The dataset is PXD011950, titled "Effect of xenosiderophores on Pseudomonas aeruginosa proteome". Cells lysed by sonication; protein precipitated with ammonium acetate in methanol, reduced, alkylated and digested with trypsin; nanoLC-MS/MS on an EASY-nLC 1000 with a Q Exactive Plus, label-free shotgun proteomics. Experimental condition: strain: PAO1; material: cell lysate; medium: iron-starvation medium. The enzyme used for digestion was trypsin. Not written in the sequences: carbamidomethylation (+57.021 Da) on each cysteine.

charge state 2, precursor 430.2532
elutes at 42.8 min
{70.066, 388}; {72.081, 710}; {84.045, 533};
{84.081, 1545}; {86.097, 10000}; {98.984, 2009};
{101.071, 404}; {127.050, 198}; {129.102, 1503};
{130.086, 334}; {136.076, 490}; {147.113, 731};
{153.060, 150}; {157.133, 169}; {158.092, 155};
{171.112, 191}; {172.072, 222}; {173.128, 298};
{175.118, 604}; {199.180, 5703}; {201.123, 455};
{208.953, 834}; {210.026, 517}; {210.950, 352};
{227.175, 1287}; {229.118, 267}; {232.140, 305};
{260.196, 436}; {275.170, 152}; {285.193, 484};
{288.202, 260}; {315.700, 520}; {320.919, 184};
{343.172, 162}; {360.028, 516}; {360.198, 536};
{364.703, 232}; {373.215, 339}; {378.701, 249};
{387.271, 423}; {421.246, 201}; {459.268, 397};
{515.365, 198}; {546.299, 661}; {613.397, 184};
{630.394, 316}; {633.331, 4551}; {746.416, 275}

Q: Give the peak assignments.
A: 175.118 = y(1) +R, 232.140 = y(2) +G, 360.198 = y(3) +Q, 459.268 = y(4) +V, 546.299 = y(5) +S, 633.331 = y(6) +S, 746.416 = y(7) +L, 227.175 = b(2) +LL, 158.092 = y(1)-17, 343.172 = y(3)-17, 364.703 = y(7)-18^2, 199.180 = a(2), 421.246 = p-18^2, 173.128 = internal-LS-28, 201.123 = internal-LS, 72.081 = immonium V, 84.045 = immonium Q-17, 86.097 = immonium L/I, 101.071 = immonium Q

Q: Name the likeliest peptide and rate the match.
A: LLSSVQGR (confidence 99%)